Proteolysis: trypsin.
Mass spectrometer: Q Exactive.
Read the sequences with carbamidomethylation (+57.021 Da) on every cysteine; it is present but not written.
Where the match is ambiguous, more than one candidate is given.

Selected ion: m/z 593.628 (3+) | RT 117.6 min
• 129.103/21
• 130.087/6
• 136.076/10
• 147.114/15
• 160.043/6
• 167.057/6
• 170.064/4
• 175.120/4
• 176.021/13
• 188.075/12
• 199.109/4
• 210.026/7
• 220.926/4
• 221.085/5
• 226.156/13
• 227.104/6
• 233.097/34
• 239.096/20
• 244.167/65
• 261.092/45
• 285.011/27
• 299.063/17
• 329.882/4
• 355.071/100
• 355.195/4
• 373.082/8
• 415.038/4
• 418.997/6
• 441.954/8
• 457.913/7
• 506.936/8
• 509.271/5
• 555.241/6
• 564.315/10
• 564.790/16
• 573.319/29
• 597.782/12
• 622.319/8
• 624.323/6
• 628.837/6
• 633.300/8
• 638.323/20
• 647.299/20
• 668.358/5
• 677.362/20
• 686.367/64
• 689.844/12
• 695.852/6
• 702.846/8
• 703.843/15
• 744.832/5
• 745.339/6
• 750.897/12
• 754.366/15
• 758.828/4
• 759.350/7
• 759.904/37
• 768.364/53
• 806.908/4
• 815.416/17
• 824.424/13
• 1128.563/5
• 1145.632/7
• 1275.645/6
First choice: unknown